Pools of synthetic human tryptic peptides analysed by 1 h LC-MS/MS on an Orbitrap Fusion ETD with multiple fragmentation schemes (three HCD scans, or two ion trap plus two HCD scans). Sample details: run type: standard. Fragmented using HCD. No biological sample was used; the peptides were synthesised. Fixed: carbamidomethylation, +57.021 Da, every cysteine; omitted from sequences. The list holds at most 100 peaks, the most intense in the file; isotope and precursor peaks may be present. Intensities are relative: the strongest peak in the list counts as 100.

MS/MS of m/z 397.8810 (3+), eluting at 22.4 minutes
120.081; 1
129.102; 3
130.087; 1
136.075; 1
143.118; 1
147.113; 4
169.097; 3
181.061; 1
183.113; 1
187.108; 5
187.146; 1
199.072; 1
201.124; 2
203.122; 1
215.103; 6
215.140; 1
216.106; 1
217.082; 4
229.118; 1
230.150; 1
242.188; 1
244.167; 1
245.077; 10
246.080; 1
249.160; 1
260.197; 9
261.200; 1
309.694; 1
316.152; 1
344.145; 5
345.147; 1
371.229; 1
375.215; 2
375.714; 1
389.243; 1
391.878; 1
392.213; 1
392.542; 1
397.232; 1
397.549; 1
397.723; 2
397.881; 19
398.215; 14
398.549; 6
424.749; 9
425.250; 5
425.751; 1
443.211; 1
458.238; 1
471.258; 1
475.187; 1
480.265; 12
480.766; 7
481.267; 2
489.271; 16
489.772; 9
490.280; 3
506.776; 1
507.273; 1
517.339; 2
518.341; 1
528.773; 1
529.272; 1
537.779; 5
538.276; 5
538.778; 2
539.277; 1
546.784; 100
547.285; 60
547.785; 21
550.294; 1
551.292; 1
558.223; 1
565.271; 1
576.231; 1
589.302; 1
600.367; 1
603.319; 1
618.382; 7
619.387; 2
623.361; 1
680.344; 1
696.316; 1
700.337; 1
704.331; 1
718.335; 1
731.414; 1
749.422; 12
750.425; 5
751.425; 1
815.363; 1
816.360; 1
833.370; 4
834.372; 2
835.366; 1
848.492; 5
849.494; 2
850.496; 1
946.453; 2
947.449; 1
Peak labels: y1 = 147.113 | y2 = 260.197 | y3 = 389.243 | y4 = 517.339 | y5 = 618.382 | y5++ = 309.694 | y6 = 749.422 | y6++ = 375.215 | y7 = 848.492 | y7++ = 424.749 | y8++ = 489.271 | y9++ = 546.784 | b2 = 215.103 | b3 = 344.145 | b4 = 443.211 | y1-H2O = 129.102 | y1-NH3 = 130.087 | y2-H2O = 242.188 | y3-H2O = 371.229 | y5-H2O = 600.367 | y6-H2O = 731.414 | y8-H2O++ = 480.265 | y9-H2O++ = 537.779 | a2 = 187.108 | a3 = 316.152 | p-H2O+++ = 391.878 | p+++ = 397.881 | EV-CO internal = 201.124 | DE-CO internal = 217.082 | EV internal = 229.118 | TK internal = 230.150 | DE internal = 245.077 | DEVM internal = 475.187 | b2 13C = 216.106 | DE internal 13C = 246.080 | y2 13C = 261.200 | b3 13C = 345.147 | y6++ 13C = 375.714 | p-H2O+++ 13C = 392.213 | p+++ 13C = 398.215 | p+++ 13C2 = 398.549 | y7++ 13C = 425.250 | y7++ 13C2 = 425.751 | y8-H2O++ 13C = 480.766 | y8-H2O++ 13C2 = 481.267 | y8++ 13C = 489.772 | y4 13C = 518.341 | y9-H2O++ 13C = 538.276 | y9-H2O++ 13C2 = 538.778 | y9-H2O++ 13C3 = 539.277 | y9++ 13C = 547.285 | y9++ 13C2 = 547.785 | y5 13C = 619.387 | y6 13C = 750.425 | y6 13C2 = 751.425 | y7 13C = 849.494 | y7 13C2 = 850.496
Likeliest peptide: VDEVMTKEIK (very strong)
Modifications: none | Molecular formula: C51H90N12O18S | Calculated mass: 1190.6217 Da | Precursor error: -0.4 ppm | Intensity explained: 91% | Backbone bonds with an ion: 9 of 9 | Neutral mass: 1190.621 Da | Order not fixed by the main ion series: none